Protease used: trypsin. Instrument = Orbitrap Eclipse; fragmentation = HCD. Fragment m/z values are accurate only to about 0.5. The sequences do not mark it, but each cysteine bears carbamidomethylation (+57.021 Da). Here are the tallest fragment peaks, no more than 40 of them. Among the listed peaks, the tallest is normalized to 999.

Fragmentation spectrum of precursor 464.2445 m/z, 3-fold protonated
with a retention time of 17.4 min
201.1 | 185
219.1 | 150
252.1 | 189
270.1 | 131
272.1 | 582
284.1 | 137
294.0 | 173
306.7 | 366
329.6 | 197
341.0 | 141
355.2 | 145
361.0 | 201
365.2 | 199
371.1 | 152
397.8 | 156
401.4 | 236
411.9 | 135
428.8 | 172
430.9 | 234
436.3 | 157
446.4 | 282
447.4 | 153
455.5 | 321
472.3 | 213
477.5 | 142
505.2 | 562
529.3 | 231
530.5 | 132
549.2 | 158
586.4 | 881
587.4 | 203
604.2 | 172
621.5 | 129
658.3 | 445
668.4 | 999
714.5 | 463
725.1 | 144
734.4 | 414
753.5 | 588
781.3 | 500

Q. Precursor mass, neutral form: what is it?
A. First m/z − 1.00728, then × 3: 1389.712 Da.

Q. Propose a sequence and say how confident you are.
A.
1. ALNHLQGAGGAEPR [very high, 99%]

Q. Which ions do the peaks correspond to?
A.
272.1: y2+
401.4: y3+
472.3: y4+
529.3: y5+
586.4: y6+
294.0: y6++
329.6: y7++
714.5: y8+
365.2: y11+++
604.2: y12++
436.3: b4+
549.2: b5+
734.4: b7+
587.4: y6+ isotope

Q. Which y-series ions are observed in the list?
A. y2, y3, y4, y5, y6, y7, y8, y11 and y12.